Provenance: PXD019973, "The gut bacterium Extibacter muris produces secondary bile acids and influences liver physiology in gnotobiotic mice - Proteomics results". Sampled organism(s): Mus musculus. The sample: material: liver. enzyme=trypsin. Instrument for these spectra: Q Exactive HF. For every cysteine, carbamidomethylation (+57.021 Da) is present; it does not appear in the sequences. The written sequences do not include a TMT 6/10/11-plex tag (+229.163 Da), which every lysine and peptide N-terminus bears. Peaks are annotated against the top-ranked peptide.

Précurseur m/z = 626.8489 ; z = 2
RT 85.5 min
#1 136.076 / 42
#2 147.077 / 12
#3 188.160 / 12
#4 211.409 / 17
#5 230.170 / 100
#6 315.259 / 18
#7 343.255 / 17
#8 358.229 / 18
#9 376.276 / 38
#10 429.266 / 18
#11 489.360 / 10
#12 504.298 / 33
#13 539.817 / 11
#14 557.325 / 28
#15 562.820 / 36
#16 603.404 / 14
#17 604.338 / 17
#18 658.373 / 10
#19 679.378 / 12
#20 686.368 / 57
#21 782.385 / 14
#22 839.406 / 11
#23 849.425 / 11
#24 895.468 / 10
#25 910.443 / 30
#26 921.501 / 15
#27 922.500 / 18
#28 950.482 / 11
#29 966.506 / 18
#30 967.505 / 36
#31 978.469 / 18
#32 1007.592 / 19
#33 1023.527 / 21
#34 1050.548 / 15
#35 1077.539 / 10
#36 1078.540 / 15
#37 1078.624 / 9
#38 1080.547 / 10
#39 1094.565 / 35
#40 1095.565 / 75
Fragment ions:
230.170  intact tag
315.259  a1
343.255  b1
376.276  y1
679.378  y4
839.406  y5
910.443  y6
Match: LACSSQ(+0.98)K, 0.65
Precursor neutral mass: 1251.683 Da